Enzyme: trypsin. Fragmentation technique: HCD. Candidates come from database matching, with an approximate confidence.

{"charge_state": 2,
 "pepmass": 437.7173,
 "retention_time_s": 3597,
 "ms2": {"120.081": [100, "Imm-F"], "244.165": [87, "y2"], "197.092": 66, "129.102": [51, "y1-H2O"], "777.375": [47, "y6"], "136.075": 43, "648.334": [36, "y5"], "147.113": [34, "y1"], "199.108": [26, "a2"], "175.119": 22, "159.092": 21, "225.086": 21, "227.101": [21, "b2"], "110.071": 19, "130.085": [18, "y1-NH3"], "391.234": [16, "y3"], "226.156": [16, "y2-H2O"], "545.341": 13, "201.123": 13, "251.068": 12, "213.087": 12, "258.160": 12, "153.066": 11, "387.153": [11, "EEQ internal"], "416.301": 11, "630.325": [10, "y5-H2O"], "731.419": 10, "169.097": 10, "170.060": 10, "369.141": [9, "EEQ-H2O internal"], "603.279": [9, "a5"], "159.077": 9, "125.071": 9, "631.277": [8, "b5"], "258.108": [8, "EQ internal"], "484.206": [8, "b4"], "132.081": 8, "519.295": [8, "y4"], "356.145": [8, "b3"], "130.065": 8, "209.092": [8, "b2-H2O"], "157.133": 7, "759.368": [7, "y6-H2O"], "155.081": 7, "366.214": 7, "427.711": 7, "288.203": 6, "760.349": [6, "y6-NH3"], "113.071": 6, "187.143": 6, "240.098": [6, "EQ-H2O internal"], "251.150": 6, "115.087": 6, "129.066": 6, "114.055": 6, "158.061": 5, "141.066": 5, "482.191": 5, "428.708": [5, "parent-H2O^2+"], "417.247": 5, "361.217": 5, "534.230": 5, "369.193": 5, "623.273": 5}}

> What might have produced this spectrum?
PEEQFPK, probability 99%

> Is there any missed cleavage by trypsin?
No missed cleavages.

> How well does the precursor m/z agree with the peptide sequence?
A theoretical m/z of 437.7189 puts the error at -3.6 ppm.